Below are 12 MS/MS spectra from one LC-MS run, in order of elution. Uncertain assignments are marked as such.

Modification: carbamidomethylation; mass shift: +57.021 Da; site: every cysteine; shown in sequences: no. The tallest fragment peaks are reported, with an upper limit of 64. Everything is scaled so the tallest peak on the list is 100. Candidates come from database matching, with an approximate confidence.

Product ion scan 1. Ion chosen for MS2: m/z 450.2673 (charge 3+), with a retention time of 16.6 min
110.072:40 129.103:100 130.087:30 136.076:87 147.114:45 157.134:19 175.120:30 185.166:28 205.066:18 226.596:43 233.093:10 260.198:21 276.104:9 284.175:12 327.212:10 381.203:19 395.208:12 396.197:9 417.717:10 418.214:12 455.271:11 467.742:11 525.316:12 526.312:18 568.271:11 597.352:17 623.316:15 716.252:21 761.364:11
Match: RAVQAAQVLQHK
Estimated confidence: high
Modifications: none
Molecular formula: C58H101N21O16
Peak annotations: imm H at 110.072 | y1-H2O at 129.103 | y1-NH3 at 130.087 | y1 at 147.114 | y2 at 284.175 | b3 at 327.212 | y3-NH3 at 395.208 | b4 at 455.271 | y4 at 525.316 | b5 at 526.312 | b6 at 597.352

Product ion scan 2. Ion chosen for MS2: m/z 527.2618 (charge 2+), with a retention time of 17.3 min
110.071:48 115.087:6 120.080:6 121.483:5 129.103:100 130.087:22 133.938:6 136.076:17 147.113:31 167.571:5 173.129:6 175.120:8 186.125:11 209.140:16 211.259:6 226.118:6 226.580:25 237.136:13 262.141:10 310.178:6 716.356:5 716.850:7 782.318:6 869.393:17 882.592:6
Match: no confident match

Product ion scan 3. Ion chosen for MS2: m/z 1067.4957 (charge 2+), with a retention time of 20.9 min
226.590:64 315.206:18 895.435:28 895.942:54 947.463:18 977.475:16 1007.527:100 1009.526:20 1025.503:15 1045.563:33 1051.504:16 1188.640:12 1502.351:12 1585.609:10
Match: unidentified

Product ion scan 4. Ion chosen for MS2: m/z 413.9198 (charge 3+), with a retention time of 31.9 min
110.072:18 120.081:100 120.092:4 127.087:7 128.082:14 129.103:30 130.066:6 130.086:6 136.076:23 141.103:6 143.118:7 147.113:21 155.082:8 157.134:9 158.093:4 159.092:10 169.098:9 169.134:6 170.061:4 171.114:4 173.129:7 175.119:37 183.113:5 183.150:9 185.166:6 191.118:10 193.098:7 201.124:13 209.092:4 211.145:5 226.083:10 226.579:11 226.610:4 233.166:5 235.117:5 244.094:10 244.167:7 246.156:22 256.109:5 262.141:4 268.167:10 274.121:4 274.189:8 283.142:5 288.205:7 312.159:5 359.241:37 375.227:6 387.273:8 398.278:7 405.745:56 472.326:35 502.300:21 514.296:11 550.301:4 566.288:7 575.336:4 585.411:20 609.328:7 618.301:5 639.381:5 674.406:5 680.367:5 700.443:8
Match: KVGLPGSVDIVR
Estimated confidence: fairly high
Modifications: none
Molecular formula: C55H98N16O16
Peak annotations: y1-NH3 at 158.093 | y1 at 175.119 | b2-NH3 at 211.145 | b3-NH3 at 268.167 | y2 at 274.189 | y3 at 387.273 | b4 at 398.278 | y4 at 502.300 | b7 at 639.381

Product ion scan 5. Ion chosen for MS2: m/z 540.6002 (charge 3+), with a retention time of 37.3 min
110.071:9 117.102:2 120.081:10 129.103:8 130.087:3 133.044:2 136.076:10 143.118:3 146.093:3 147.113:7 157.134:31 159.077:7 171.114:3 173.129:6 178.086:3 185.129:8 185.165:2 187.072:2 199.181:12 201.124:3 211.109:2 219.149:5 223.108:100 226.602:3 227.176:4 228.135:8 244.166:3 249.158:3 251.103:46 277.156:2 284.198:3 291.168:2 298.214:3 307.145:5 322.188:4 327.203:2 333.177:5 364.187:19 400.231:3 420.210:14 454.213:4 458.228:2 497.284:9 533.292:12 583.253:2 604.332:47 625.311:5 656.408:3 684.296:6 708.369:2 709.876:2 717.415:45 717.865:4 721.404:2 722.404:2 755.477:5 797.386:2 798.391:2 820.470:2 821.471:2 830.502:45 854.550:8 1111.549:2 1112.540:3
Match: DAGEYLHTVTLESGK
Estimated confidence: low
Peak annotations: imm H at 110.071 | y1-H2O at 129.103 | y1-NH3 at 130.087 | imm Y at 136.076 | y1 at 147.113 | a2 at 159.077 | b2 at 187.072 | y3 at 291.168 | y4 at 420.210 | y5 at 533.292 | y13-H2O++ at 708.369
Likely also present: SYLIAISGEK, charge 2, m/z 540.80; its peaks: b2 at 251.103 | y3 at 333.177 | b3 at 364.187 | y6 at 604.332 | y7 at 717.415 | y8 at 830.502

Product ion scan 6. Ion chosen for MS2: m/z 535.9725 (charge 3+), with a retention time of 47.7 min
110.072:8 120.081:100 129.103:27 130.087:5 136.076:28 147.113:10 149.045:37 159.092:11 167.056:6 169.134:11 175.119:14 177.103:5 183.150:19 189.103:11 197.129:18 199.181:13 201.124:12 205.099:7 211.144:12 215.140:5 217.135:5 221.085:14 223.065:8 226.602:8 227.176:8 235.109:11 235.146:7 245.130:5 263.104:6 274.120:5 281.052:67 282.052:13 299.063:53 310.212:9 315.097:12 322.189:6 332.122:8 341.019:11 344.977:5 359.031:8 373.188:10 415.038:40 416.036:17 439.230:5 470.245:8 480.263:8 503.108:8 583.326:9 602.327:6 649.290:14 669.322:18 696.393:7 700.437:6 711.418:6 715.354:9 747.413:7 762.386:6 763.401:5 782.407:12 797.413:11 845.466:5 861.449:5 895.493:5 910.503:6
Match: KLPPFQIITETYR
Estimated confidence: medium
Peak annotations: imm F at 120.081 | imm Y at 136.076 | y1 at 175.119 | PFQ internal at 373.188 | y3 at 439.230 | PPFQI internal at 583.326 | y5 at 669.322 | b6 at 711.418 | y6 at 782.407 | y7 at 895.493

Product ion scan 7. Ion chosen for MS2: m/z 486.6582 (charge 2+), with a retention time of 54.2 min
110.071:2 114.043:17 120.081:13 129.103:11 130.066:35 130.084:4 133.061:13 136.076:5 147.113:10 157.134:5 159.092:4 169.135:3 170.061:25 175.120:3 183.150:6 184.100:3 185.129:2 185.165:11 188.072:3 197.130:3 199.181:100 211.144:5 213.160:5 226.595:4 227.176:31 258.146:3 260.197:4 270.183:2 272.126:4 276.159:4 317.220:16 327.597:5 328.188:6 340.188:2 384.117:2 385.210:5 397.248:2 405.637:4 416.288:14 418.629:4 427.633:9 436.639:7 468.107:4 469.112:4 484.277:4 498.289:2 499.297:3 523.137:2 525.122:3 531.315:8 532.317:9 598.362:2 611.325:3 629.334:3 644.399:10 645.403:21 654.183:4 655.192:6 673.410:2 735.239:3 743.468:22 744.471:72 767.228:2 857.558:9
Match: none found
Some peaks fit a peptide that may have been co-isolated: LIVLDVGLK, charge 2, m/z 485.32; its peaks: y1 at 147.113 | b2 at 227.176 | y2 at 260.197 | y3 at 317.220 | y4 at 416.288 | y5 at 531.315 | y6 at 644.399 | y7 at 743.468

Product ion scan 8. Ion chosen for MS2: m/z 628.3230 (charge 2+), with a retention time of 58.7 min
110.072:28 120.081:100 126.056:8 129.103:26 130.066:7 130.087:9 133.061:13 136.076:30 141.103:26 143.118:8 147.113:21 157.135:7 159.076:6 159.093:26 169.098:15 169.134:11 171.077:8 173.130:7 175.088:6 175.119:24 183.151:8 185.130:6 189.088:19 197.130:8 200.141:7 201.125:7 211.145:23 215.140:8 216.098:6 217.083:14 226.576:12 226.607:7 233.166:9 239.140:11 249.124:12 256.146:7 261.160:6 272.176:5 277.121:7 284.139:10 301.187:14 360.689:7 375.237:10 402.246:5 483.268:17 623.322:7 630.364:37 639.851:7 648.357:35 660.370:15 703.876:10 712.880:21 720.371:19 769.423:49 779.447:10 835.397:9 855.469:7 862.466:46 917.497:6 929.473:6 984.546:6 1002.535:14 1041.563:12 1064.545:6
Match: no confident match

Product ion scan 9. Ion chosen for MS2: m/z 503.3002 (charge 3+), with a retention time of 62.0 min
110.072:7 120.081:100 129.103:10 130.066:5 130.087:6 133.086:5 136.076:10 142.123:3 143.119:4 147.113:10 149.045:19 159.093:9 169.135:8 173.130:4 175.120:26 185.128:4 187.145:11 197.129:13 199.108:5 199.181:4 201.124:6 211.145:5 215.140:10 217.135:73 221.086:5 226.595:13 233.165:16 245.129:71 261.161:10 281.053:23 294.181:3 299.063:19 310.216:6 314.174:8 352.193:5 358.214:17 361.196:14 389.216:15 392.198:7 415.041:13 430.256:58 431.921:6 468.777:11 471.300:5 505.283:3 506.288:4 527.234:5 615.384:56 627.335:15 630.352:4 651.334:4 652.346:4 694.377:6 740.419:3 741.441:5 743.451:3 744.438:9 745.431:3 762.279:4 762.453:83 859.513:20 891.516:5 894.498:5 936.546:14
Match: LTPFLPVLPHAFR
Estimated confidence: low
Peak annotations: imm H at 110.072 | imm F at 120.081 | y1 at 175.120 | a2 at 187.145 | b2-H2O at 197.129 | b2 at 215.140 | b3-H2O at 294.181 | LPV internal at 310.216 | y5++ at 314.174 | PFL internal at 358.214 | y11+++ at 431.921 | y8++ at 468.777 | y5 at 627.335 | y6 at 740.419 | y8 at 936.546
Likely also present: FPFLLVDR, charge 2, m/z 503.79; its peaks: b2 at 245.129 | y3 at 389.216 | b3 at 392.198 | b4 at 505.283 | y5 at 615.384 | y6 at 762.453

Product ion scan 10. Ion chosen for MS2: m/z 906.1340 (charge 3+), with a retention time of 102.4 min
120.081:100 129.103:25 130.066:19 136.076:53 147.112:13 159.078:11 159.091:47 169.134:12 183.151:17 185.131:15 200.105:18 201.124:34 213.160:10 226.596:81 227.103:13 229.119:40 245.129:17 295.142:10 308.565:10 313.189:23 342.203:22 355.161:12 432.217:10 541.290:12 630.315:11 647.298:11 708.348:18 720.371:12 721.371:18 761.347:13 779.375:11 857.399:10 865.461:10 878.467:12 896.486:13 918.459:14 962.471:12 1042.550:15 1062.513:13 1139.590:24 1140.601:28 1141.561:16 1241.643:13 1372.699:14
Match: not identified

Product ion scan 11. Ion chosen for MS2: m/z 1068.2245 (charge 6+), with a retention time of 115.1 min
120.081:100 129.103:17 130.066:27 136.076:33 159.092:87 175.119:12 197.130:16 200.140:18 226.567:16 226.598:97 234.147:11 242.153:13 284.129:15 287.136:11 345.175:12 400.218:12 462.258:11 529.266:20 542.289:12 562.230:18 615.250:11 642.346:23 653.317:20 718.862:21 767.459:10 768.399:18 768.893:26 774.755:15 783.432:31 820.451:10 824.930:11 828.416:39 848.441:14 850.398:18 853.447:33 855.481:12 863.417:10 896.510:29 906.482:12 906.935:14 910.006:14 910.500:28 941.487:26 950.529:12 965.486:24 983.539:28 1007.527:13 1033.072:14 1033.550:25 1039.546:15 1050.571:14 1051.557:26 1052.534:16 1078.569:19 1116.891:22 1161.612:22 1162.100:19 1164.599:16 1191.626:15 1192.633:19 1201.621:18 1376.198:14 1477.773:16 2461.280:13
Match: no confident match

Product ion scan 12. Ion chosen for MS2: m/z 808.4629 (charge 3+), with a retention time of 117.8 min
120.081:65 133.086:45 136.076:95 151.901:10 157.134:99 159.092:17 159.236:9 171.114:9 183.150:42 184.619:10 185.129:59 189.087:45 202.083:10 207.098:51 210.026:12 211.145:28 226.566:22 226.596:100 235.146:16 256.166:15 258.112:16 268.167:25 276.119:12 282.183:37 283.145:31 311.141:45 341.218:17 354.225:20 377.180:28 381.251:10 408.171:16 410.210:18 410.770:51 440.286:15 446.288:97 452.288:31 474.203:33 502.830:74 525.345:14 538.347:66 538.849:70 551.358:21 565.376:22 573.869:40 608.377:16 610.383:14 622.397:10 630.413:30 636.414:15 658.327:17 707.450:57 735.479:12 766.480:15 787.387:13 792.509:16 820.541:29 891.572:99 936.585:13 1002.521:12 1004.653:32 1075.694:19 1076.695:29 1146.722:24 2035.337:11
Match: ALPIGIAVGVLALAALYFYVNSTS
Estimated confidence: fairly high
Modifications: none
Molecular formula: C116H183N25O31
Peak annotations: imm F at 120.081 | imm Y at 136.076 | a2 at 157.134 | b2 at 185.129 | y2-H2O at 189.087 | y2 at 207.098 | VGV internal at 256.166 | PIG internal at 268.167 | y3-H2O at 276.119 | b3 at 282.183 | GIAV internal at 341.218 | LPIG internal at 381.251 | y4 at 408.171 | FYV internal at 410.210 | b5 at 452.288 | YFY internal at 474.203 | PIGIAV internal at 551.358 | b6 at 565.376 | b7 at 636.414 | b8 at 735.479 | b9 at 792.509 | b10 at 891.572 | b11 at 1004.653 | b12 at 1075.694

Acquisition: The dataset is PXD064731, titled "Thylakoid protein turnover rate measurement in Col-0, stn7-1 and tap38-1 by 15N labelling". Sample species: Arabidopsis thaliana. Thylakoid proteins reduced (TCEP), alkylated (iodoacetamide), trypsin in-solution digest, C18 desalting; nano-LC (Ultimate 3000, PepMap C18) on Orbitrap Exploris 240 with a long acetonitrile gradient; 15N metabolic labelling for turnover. Digestion: trypsin. The instrument was Orbitrap Exploris 240, and the fragmentation method was HCD.